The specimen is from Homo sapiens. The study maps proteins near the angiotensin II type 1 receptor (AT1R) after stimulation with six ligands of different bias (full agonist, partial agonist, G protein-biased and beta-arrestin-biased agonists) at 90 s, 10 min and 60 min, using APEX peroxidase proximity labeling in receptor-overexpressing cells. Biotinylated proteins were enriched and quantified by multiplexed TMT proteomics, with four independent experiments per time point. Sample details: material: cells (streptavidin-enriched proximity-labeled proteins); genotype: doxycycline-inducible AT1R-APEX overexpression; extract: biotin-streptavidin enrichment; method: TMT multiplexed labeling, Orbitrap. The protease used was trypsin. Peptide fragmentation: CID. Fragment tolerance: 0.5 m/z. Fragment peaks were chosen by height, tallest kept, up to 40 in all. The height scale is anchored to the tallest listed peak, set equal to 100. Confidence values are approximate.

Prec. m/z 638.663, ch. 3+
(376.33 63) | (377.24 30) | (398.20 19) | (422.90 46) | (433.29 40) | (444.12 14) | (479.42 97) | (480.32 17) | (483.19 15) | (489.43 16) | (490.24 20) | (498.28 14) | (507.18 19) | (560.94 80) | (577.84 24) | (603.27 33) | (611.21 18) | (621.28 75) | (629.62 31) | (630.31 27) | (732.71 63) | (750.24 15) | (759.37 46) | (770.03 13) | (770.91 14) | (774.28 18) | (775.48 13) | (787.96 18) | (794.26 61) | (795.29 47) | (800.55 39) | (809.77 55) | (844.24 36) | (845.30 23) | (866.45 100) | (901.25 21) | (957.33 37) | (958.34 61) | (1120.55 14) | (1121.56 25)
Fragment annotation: y3 +TMF (398.20) | y7 (794.26) | b2 +[+229.1629]-DV (444.12) | b6 (844.24) | b7^2+ +I (479.42) | b8 +Y (1120.55) | b8^2+ (560.94) | b12^2+ (759.37) | b13^2+ +T (809.77) | b13-H2O^2+ (800.55) | y8 or b7 (957.33) | b6 iso1 (845.30)
First choice: [+229.1629]-DVVTEAIYPEAVTMF - 75% or another sequence or form - 25%